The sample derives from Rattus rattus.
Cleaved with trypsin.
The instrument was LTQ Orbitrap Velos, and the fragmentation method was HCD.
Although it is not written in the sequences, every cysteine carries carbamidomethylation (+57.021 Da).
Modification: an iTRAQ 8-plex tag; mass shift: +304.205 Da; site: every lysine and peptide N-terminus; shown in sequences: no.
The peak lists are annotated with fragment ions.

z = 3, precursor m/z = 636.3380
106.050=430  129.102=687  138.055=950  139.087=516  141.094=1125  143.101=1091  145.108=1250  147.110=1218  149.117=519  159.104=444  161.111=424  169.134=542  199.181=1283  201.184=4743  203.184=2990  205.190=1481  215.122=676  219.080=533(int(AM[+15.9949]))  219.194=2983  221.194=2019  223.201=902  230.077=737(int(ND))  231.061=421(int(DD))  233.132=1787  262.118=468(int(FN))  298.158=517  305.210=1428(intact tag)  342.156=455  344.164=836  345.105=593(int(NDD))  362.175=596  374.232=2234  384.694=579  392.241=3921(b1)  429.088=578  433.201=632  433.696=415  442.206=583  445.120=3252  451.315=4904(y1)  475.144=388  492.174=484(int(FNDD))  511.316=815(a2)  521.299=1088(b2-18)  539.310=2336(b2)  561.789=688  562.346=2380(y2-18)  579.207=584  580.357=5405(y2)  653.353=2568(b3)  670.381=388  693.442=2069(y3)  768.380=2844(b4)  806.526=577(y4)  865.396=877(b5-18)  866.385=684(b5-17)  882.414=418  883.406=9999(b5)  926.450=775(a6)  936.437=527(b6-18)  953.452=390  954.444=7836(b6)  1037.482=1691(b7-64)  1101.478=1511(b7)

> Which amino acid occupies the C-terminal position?
Lysine, K.

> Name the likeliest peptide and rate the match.
1) SFNDDAM[+15.9949]LIEK (prob. 0.99)

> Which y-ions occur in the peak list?
y1, y2, y3 and y4.

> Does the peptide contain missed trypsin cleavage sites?
Zero missed sites.

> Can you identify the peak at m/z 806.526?
The ion y4 accounts for m/z 806.526: the last 4 residues (LIEK), charge 1+.